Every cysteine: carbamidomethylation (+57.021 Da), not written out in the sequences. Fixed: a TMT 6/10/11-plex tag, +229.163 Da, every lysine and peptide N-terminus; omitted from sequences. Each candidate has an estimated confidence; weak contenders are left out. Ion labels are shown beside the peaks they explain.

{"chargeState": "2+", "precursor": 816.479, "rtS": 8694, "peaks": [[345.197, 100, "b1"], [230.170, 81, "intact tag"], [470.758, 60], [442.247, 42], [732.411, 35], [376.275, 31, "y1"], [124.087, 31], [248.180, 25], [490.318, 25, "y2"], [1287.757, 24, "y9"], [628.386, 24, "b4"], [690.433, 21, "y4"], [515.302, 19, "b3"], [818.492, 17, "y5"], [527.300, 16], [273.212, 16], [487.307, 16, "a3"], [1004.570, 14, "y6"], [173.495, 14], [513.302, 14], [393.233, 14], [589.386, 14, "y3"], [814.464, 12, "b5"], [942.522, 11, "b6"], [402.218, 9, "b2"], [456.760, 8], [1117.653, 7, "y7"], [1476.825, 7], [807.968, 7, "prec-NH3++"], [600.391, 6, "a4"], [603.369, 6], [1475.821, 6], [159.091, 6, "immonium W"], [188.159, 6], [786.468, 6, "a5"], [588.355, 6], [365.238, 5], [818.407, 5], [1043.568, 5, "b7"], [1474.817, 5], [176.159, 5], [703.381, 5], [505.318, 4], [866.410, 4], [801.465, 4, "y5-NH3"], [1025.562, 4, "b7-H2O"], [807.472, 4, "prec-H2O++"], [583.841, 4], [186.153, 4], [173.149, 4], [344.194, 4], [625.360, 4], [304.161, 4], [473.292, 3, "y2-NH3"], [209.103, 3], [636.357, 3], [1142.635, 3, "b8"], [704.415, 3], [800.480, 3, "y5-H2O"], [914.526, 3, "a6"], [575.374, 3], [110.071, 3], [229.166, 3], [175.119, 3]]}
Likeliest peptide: N[Deamidated]GILWQTVNK, firm
Modified residues: deamidation on N1
Chemical formula: C69[13C]8H124N16[15N]2O20
Intensity explained: 56%
Backbone bonds with an ion: 9 of 9
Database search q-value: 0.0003

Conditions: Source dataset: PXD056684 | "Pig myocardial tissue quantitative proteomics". The origin of the sample is Sus scrofa domesticus. Experimental condition: strain: Large White; material: myocardial tissue. Digestion of the proteins employed trypsin. Spectra from Orbitrap Fusion, fragmentation method HCD.